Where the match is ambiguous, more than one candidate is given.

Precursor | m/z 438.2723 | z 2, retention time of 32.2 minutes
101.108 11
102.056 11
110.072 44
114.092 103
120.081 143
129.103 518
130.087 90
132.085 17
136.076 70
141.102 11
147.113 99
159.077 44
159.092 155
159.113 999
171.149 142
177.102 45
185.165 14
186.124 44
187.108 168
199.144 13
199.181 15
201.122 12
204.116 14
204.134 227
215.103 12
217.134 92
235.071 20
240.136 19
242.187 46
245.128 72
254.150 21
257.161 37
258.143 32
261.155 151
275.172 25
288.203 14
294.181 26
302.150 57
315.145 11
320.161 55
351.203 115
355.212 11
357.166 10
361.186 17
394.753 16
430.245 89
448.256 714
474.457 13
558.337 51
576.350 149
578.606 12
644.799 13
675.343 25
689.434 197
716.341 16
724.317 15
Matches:
- SVLKPFGK	99%
Modifications: none
Elemental formula: C42H70N10O10
Calculated mass: 874.5276 Da
Precursor error: +2.7 ppm
Bonds covered: 7 of 7
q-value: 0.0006
Residues whose order the peaks leave open: none
Ion assignments:
* 101.108 = imm K
* 120.081 = imm F
* 129.103 = y1-H2O+
* 130.087 = y1-NH3+
* 147.113 = y1+
* 159.113 = a2+
* 186.124 = y2-H2O+
* 187.108 = b2+
* 204.134 = y2+
* 217.134 = int(PF-CO)
* 242.187 = int(LK)
* 245.128 = int(PF)
* 302.150 = int(PFG)
* 351.203 = y3+
* 394.753 = y7++
* 430.245 = y4-H2O+
* 448.256 = y4+
* 576.350 = y5+
* 689.434 = y6+

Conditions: The sample: organism: Treponema pedis; material: cell pellet. Digest: trypsin. The instrument was Q Exactive.